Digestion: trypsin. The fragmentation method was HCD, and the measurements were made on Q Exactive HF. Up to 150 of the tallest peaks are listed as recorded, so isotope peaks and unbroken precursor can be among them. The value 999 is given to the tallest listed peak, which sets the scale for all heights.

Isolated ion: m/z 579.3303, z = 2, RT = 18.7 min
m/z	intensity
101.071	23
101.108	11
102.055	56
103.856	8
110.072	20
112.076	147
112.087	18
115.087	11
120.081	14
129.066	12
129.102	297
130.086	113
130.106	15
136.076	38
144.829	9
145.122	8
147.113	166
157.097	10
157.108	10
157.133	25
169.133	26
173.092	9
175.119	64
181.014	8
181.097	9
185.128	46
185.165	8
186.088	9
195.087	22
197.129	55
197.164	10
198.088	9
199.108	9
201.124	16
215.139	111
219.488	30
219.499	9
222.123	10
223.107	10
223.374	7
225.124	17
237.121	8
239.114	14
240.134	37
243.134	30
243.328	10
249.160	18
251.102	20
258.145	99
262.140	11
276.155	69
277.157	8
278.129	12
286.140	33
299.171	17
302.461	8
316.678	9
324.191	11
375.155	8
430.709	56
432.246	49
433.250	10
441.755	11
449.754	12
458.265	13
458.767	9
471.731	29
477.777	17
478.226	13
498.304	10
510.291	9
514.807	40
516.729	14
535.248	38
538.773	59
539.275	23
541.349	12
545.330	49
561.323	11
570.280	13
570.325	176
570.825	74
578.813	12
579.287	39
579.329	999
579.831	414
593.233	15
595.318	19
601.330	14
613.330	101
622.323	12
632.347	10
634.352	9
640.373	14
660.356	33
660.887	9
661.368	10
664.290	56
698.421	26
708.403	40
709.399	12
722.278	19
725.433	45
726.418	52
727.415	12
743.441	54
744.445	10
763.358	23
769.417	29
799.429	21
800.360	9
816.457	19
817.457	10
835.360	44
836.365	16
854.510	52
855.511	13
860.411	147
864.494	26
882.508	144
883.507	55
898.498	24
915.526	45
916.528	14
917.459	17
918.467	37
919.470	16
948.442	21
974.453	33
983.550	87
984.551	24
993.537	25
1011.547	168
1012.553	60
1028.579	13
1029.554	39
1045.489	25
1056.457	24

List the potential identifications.
* EIVRDIK[Formyl]EK 90%

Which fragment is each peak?
101.108 immonium K, 102.055 a1+, 112.087 immonium R-NH3, 129.102 y1-H2O+, 130.086 y1-NH3+, 130.106 y1-H2O+ iso1, 147.113 y1+, 215.139 a2+, 225.124 b2-H2O+, 243.134 b2+, 258.145 y2-H2O+, 276.155 y2+, 277.157 y2+ iso1, 286.140 int(K[Formyl]E), 324.191 b3-H2O+, 432.246 y3+, 433.250 y3+ iso1, 441.755 b7++, 449.754 y7-NH3++, 458.265 y7++, 458.767 y7++ iso1, 498.304 b4+, 514.807 y8++, 545.330 y4+, 570.325 parent-H2O++, 570.825 parent-H2O++ iso1, 579.329 parent++, 579.831 parent++ iso1, 595.318 b5-H2O+, 613.330 b5+, 660.356 y5+, 698.421 a6+, 708.403 b6-H2O+, 726.418 b6+, 727.415 b6+ iso1, 799.429 y6-NH3+, 816.457 y6+, 817.457 y6+ iso1, 854.510 a7+, 855.511 a7+ iso1, 864.494 b7-H2O+, 882.508 b7+, 883.507 b7+ iso1, 898.498 y7-NH3+, 915.526 y7+, 916.528 y7+ iso1, 983.550 a8+, 984.551 a8+ iso1, 993.537 b8-H2O+, 1011.547 b8+, 1012.553 b8+ iso1